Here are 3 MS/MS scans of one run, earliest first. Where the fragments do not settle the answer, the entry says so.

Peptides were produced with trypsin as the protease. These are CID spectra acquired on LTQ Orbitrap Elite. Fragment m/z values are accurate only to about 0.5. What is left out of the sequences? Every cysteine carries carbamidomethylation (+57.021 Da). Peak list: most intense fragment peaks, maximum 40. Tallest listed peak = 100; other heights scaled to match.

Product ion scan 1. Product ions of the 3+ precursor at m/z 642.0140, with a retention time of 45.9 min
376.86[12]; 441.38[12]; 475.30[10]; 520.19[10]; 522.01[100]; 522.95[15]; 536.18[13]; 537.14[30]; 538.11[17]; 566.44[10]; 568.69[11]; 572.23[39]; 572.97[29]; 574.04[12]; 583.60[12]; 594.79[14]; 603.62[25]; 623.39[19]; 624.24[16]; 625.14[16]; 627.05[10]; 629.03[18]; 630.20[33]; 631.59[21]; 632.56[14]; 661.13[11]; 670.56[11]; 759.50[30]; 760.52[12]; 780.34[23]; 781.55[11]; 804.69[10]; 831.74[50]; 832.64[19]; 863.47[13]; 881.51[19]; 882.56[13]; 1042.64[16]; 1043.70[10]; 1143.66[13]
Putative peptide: NFGKHPVTPWGVQTK[+42.0106]GK via the M+1 peak
Certainty: high
Modifications: acetylation on K15
Residues the ladder does not order: N1-F2, G3-H5, P6-V7, P9-W10, G11-V12, T14-K17
Peaks accounted for:
y4: 475.30
y9++: 522.01
y10++: 572.23
b12++: 661.13
y12++: 670.56
y7: 759.50
y7 isotope: 760.52
b7: 780.34
y15++: 831.74
b8-H2O: 863.47
b8: 881.51
b8 isotope: 882.56
y9: 1042.64
y9 isotope: 1043.70
y10: 1143.66

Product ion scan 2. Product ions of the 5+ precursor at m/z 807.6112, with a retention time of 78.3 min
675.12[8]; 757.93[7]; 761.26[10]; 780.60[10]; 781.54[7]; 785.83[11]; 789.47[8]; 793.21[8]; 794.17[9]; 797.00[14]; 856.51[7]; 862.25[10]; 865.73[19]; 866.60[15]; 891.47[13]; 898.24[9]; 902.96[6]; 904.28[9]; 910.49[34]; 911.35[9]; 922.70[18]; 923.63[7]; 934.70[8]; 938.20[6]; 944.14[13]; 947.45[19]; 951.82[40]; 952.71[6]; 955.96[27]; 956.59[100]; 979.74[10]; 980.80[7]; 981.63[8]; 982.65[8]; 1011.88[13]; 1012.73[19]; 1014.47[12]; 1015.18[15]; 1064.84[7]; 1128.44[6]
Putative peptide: IVSEFGRDANDTGSTEVQVALLTAQINHLQGHFAEHK via the M+1 peak
Certainty: moderate
Peaks accounted for:
b7: 789.47
y24+++: 891.47
b8 or y25-H2O+++: 904.28
y25+++: 910.49
y16++: 922.70
y26+++: 944.14
y18++ or y28-H2O+++: 1014.47

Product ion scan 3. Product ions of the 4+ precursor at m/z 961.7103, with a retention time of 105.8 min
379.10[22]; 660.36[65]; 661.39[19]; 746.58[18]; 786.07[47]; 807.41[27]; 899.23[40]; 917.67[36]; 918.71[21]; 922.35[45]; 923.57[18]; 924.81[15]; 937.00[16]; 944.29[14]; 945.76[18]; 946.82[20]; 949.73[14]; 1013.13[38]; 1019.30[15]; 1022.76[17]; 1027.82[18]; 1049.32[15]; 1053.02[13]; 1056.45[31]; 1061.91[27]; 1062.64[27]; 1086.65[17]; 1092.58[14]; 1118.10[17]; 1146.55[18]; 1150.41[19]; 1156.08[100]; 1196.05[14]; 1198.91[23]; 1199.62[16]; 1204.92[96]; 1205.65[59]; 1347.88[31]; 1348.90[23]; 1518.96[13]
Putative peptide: LTKGQEHALENYWPVMGVEFSEDM[+15.9949]LDFPALFGR via the M+1 peak
Certainty: low
Runners-up: LTKGQEHALENYWPVM[+15.9949]GVEFSEDMLDFPALFGR via the M+1 peak (very low); LTKGQEHALEN[+0.9840]YWPVMGVEFSEDM[+15.9949]LDFPALFGR (very low)
Peaks accounted for for the leading candidate:
y3: 379.10
y6: 660.36
y6 isotope: 661.39
b13++: 786.07
y7: 807.41
y8: 922.35
b24+++: 937.00
b16++: 949.73
b26+++: 1013.13
b18++: 1027.82
b27+++: 1061.91
b29+++: 1118.10
b31+++: 1204.92
b26++: 1518.96